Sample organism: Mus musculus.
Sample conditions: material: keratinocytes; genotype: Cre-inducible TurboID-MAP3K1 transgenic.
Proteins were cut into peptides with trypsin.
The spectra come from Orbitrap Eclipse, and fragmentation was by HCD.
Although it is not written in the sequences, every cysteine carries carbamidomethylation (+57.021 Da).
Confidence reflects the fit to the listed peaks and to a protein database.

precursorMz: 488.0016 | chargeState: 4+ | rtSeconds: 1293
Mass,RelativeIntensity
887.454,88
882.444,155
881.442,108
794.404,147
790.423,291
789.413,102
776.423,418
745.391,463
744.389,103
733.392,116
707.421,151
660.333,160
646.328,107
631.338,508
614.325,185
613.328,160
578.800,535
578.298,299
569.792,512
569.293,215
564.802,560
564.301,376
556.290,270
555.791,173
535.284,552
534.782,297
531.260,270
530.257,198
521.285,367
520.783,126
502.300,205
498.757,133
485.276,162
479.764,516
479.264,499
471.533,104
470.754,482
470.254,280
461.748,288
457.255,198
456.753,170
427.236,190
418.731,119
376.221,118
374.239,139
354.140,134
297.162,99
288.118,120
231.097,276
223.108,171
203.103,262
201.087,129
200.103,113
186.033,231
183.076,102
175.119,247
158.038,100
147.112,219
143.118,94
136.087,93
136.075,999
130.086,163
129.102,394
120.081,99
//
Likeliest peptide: RTPGRPTSSQSYEQNIK (high)
Modifications: none
Chemical formula: C81H133N27O29
Calculated monoisotopic mass: 1947.9763 Da
Error: +0.5 ppm
Matched intensity: 36%
Backbone bonds with an ion: 8 of 16
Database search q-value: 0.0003
Neutral mass: 1947.977 Da
Peak annotations:
* 129.102 = y1-H2O
* 130.086 = y1-NH3
* 136.075 = imm Y
* 147.112 = y1
* 374.239 = y3
* 427.236 = b8++
* 461.748 = b9-H2O++
* 470.754 = b9++
* 485.276 = y4-NH3
* 502.300 = y4
* 534.782 = b10++
* 569.293 = b11-H2O++
* 569.792 = b11-NH3++
* 578.298 = b11++
* 613.328 = y5-H2O
* 614.325 = y5-NH3
* 631.338 = y5
* 794.404 = y6
* 881.442 = y7